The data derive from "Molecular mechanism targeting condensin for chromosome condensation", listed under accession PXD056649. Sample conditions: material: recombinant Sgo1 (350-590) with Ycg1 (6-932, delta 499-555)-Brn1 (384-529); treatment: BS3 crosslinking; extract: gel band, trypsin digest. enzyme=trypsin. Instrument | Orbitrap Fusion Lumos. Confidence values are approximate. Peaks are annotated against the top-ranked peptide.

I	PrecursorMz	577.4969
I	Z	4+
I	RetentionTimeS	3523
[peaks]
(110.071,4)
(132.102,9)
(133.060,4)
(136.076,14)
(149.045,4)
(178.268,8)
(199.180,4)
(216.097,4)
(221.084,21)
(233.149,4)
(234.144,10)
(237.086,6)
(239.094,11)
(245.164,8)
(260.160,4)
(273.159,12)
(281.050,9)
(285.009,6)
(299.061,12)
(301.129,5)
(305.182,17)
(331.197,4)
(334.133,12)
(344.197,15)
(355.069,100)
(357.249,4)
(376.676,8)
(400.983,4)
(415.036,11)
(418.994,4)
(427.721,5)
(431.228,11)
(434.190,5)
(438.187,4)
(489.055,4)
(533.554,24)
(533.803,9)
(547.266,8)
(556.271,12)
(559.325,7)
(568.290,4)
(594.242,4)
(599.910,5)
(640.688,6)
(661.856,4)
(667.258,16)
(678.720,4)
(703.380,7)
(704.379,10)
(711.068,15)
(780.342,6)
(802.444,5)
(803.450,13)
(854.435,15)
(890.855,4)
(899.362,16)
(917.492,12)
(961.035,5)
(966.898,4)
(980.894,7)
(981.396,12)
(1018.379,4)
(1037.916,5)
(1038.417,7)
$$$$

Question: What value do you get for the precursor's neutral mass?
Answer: Multiplying (m/z − 1.00728) by 4 gives a neutral mass of 2305.958 Da.

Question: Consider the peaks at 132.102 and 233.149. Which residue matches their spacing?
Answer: The gap equals 101.047 and corresponds to threonine (T), which has a residue mass of 101.048.

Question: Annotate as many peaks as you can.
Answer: 132.102 = y1 +L | 233.149 = y2 +T | 301.129 = b2 +YH | 438.187 = b3 +H | 667.258 = b5 +ND | 334.133 = b5(2+) | 780.342 = b6 +I | 434.190 = b7(2+) +S | 899.362 = b15(2+) | 599.910 = b15(3+) | 980.894 = b16(2+) +Y | 1037.916 = b17(2+) +N | 890.855 = b15-NH3(2+) | 110.071 = immonium H | 136.076 = immonium Y | 981.396 = b16(2+)+i | 1038.417 = b17(2+)+i

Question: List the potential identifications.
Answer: YHHNDISNDSQSHFDYNTL 99%